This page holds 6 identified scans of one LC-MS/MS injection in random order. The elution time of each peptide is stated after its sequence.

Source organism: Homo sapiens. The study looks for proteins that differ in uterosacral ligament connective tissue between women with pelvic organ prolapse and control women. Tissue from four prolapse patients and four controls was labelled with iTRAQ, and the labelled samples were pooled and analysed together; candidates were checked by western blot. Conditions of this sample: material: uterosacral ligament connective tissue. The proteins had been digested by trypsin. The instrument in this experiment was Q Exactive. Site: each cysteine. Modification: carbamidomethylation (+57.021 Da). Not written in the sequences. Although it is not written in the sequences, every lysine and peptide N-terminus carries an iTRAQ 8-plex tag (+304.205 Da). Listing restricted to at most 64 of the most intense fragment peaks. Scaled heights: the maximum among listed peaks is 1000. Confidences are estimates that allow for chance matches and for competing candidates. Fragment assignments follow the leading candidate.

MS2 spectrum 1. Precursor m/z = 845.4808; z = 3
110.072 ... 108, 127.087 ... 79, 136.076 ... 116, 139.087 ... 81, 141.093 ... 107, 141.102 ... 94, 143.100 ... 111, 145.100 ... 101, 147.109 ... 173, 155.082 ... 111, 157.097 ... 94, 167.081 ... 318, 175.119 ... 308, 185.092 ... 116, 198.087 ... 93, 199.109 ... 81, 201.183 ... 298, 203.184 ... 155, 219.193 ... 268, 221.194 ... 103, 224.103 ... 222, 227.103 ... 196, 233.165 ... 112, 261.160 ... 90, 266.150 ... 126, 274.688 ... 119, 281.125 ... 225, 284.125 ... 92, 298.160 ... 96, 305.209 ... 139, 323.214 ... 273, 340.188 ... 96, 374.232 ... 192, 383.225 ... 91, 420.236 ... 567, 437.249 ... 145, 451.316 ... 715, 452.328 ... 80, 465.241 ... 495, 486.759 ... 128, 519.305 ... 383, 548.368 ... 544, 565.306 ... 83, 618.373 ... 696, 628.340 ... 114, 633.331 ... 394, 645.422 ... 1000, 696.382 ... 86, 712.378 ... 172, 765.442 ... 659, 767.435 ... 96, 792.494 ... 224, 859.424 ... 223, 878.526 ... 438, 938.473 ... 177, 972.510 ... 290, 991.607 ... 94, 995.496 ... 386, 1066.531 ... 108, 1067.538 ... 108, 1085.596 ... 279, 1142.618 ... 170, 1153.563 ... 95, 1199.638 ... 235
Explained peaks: int PAP (266.150); y2++ (274.688); intact tag (305.209); y3++ (323.214); int PEL (340.188); a1+ (437.249); y1+ (451.316); b1+ (465.241); y2+ (548.368); b3+ (633.331); y3+ (645.422); b4-H2O+ (712.378); y4+ (792.494); b5+ (859.424); b6+ (972.510); b7+ (1085.596); b8+ (1142.618); b9+ (1199.638)
Top candidate: CPAPELLGGPSVFLFPPK
Conf.: 99%
RT: 75.2 min

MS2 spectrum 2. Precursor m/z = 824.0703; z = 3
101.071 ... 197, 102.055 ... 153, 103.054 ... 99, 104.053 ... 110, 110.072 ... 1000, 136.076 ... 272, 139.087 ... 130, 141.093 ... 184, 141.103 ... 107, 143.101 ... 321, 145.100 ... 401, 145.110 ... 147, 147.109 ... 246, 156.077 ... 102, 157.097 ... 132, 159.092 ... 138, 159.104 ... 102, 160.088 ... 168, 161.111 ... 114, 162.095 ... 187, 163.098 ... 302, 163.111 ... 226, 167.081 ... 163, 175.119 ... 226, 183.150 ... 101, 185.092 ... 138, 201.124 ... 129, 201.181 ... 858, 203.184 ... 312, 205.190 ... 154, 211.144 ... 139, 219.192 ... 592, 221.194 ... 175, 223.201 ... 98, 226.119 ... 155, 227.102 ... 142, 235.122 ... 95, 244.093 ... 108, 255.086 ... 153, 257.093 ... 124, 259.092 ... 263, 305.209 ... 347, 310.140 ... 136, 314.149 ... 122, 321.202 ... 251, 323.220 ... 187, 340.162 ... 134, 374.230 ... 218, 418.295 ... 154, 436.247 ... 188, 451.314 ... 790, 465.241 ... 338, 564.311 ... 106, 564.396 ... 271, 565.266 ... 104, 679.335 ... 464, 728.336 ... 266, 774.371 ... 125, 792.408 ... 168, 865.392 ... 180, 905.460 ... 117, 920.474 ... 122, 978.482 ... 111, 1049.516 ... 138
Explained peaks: imm(Q) (101.071); imm(E) (102.055); imm(M) (104.053); imm(H) (110.072); imm(Y) (136.076); y1+ (175.119); intact tag (305.209); b1+ (436.247); b2+ (564.311); y4+ (565.266); b3+ (679.335); y5+ (728.336); b4+ (792.408); y6+ (865.392); b5+ (920.474); y7+ (978.482); b6+ (1049.516)
Top candidate: MQDLQEVTQDLHYENFR
Conf.: 99%
RT: 68.0 min

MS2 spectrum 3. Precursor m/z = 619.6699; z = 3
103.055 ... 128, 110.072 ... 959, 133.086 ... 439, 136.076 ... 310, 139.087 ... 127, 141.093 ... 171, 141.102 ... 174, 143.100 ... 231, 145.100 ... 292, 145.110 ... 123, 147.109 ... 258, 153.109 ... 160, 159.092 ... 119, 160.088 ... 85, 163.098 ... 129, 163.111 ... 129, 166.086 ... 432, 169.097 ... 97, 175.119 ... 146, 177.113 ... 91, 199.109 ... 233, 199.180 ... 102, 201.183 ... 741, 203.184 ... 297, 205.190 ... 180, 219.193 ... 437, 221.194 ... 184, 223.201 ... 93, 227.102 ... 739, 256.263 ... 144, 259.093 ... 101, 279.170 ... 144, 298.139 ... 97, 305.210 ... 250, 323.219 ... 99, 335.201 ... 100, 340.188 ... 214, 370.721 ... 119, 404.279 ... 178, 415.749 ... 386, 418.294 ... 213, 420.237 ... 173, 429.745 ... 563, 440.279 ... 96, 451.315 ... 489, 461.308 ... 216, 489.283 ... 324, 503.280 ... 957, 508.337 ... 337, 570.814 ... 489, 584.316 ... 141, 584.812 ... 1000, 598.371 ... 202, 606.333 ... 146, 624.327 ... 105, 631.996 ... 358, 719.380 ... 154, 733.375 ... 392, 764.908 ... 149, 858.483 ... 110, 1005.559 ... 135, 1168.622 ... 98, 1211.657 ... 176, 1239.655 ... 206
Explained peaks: imm(H) (110.072); imm(Y) (136.076); y1+ (166.086); y2+ (279.170); int APE (298.139); intact tag (305.210); int PEL (340.188); b4++ (429.745); b1+ (461.308); b5++ (503.280); b6++ (584.812); b2+ (598.371); b9++ (733.375); b4+ (858.483); b5+ (1005.559); b6+ (1168.622); a7+ (1211.657); b7+ (1239.655)
Top candidate: RHPYFYAPELLF
Conf.: 99%
RT: 68.9 min

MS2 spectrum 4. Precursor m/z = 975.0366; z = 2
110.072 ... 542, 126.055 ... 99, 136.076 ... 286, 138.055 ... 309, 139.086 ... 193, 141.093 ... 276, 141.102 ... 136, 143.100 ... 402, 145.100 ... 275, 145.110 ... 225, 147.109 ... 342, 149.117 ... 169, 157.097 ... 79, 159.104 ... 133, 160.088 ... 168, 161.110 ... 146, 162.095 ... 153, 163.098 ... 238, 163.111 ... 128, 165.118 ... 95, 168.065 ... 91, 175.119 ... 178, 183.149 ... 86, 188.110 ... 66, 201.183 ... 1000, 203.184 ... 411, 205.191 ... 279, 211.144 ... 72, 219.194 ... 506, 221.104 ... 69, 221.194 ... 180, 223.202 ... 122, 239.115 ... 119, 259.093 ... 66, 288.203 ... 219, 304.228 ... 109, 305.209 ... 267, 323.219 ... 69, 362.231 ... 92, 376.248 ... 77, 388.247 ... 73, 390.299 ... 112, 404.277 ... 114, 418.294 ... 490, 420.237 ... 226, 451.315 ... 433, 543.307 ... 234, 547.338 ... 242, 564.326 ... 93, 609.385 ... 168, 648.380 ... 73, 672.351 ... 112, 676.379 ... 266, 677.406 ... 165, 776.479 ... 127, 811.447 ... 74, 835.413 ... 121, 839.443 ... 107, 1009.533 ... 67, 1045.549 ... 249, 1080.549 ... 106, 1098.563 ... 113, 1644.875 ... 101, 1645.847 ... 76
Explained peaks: imm(Y) (136.076); intact tag (305.209); a1+ (390.299); b1+ (418.294); y1+ (451.315); b2+ (547.338); y3+ (609.385); a3+ (648.380); b3+ (676.379); a4+ (811.447); b4+ (839.443); b7-H2O+ (1080.549); b7+ (1098.563)
Top candidate: LEQ[Deamidated]YTSAIEGTK
Conf.: 99%
RT: 54.4 min

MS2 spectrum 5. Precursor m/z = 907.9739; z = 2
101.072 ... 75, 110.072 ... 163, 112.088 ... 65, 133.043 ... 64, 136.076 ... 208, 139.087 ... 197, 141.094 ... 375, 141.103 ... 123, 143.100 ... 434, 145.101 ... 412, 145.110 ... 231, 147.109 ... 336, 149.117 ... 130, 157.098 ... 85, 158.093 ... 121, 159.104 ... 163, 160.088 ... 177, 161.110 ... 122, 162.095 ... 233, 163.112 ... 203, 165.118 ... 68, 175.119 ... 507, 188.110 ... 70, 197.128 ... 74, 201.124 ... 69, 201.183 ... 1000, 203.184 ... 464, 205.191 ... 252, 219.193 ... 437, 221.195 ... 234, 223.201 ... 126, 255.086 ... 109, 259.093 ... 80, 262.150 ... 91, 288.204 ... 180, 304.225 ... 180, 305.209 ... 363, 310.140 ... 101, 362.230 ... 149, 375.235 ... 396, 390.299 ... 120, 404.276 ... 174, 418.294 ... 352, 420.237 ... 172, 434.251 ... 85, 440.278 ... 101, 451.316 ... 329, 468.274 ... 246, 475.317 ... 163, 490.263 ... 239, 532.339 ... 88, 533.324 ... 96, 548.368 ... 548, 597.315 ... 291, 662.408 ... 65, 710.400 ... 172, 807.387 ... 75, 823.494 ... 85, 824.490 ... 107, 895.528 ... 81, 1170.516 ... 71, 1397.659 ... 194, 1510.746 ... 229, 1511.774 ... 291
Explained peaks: imm(R-NH3) (112.088); y1-NH3+ (158.093); y1+ (175.119); y2+ (288.204); y3+ (375.235); a1+ (390.299); b1+ (418.294); b2+ (475.317); y4+ (490.263); b3+ (532.339); y7+ (807.387); y10+ (1170.516); y13+ (1397.659)
Top candidate: IGGLSFETTDDSLR
Conf.: 99%
RT: 55.5 min

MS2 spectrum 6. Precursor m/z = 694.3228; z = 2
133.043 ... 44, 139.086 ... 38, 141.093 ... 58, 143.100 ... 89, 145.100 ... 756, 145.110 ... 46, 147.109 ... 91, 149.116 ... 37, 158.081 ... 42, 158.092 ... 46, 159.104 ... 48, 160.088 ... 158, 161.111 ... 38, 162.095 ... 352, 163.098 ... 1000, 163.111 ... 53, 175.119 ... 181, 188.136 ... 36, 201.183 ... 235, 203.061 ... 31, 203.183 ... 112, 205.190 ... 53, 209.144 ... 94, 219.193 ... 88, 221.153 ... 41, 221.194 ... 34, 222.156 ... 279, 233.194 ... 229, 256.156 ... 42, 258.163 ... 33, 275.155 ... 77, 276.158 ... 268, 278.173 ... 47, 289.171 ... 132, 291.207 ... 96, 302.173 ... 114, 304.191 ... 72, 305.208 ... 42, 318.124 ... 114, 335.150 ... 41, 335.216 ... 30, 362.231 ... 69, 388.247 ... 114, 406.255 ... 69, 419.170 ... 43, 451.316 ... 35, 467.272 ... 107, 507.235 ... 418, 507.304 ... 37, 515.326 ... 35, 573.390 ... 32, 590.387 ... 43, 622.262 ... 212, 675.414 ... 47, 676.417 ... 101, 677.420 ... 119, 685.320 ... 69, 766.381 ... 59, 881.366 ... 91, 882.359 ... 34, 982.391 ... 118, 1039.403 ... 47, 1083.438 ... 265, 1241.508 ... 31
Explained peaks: imm(C(cam)) (133.043); y1-NH3+ (158.092); y1+ (175.119); y2-NH3+ (318.124); y2+ (335.150); b1+ (406.255); y3-NH3+ (419.170); y4+ (507.235); b2+ (507.304); y5+ (622.262); p-H2O++ (685.320); b5+ (766.381); y9+ (982.391)
Top candidate: TTGSDDATCR
Conf.: 99%
RT: 8.4 min